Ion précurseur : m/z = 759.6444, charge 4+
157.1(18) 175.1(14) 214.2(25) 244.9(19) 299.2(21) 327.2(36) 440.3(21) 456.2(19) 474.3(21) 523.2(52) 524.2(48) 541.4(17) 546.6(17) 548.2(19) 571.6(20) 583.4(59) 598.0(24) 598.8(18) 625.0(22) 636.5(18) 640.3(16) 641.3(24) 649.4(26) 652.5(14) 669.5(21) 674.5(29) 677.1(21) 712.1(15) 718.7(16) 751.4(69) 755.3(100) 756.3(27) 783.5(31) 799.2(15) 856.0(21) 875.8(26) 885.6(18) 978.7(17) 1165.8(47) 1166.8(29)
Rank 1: AIAAGASVAMLGSLLAGTDEAPGEVFLYQGR (fairly high, 90%)
Modified residues: none; Formula: C134H215N35O43S; Monoisotopic mass: 3034.5434 Da; Mass error: +1.7 ppm; Bonds covered: 6 of 30; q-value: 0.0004
Annotation:
* 157.1 = a2 or y1-H2O
* 175.1 = y1
* 214.2 = y2-H2O
* 299.2 = a4
* 327.2 = b4
* 523.2 = y4
* 583.4 = y10^2
* 641.3 = b8
* 755.3 = precursor-H2O^4
* 783.5 = y6
* 1165.8 = y10
* 1166.8 = y10 M+1

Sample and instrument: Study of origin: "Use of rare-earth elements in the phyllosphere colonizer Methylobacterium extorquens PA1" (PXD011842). In terms of species, the sample is from Methylorubrum extorquens PA1. Sample details: strain: PA1; material: bacterial cells. The sample was digested using trypsin. The fragmentation method was HCD, and the measurements were made on Orbitrap Fusion. Fragment m/z values are accurate only to about 0.5.